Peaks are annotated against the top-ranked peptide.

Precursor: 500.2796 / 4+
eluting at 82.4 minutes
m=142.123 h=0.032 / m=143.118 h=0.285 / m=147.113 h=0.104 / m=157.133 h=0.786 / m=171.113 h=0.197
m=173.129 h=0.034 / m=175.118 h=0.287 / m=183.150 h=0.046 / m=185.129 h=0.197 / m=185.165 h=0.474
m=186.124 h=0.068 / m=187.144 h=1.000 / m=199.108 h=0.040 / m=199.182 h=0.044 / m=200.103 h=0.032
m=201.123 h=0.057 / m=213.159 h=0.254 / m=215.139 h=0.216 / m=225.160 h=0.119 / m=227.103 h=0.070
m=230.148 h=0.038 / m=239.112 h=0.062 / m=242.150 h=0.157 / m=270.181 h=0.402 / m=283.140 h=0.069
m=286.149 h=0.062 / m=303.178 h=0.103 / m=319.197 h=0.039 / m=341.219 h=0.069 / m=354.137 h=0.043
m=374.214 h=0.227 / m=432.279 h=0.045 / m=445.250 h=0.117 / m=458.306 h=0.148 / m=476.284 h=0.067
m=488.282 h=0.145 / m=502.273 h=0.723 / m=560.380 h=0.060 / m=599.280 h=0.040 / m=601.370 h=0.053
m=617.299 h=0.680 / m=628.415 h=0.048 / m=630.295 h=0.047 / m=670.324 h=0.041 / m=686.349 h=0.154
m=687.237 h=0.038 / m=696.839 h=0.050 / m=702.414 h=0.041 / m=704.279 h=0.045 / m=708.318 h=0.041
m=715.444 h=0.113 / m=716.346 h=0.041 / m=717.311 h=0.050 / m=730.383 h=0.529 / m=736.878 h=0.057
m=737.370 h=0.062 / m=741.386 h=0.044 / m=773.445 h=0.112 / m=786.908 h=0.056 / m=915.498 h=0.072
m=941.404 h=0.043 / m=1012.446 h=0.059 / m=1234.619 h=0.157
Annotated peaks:
a2	187.14
b2	215.14
y11	1234.62
y12++	686.35
y6+++	225.16
y1	147.11
y5	560.38
y13++	736.88
y4	432.28
y3	319.20
y2-H2O	230.15
Sequence: TIVLVTHDMDEALKLATK (prob. 99%)
Modified residues: none; Chemical formula: C88H152N22O28S; Mass error: +1.3 ppm; From protein: Quaternary amine transport ATP-binding protein (IGS65_007385, A0AAX1K1G4); Position in protein: 192-209; Measured neutral mass: 1997.089 Da

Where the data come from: Source organism: Streptococcus mutans serotype C. Recorded for this sample: material: cytoplasmic membrane; medium: Terleckyj defined medium; genotype: srtA deletion. The protease here was trypsin. Tandem mass spectra were obtained on Q Exactive HF.